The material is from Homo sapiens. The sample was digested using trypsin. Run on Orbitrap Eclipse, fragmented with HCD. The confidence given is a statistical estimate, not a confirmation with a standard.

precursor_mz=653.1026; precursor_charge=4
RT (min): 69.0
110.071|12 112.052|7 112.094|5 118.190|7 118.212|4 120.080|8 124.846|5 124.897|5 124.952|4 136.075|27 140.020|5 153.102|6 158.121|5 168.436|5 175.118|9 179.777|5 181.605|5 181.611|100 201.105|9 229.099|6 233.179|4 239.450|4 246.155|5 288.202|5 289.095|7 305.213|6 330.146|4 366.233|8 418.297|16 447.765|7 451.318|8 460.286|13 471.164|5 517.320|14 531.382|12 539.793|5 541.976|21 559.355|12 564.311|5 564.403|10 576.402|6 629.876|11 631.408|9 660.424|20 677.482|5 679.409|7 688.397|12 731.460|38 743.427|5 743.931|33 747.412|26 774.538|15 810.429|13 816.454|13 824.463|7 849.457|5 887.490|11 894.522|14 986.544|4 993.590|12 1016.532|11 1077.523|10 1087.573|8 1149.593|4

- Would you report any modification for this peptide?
  Yes. The peptide carries the following: a TMTpro tag on the N-terminus and carbamidomethylation on C9.

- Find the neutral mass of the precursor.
  In daltons, 2608.381, from (m/z − 1.00728) × 4.

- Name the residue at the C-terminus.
  Residue: arginine (R).

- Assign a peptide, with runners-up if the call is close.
  (tmtpro)-LIEAYVIQC(cam)QAEAQEVTIAR, 99%

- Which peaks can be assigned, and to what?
  731.460 is b4; 136.075 is immonium Y; 660.424 is b3; 418.297 is b1; 894.522 is b5; 816.454 is y7; 460.286 is y4; 688.397 is y6; 993.590 is b6; 559.355 is y5; 531.382 is b2; 887.490 is y8; 1016.532 is y9; 175.118 is y1; 1087.573 is y10; 305.213 is cleaved tag; 246.155 is y2

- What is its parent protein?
  BRO1 domain-containing protein BROX (BROX, Q5VW32), residues 179 to 198.

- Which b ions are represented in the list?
  b1, b2, b3, b4, b5 and b6.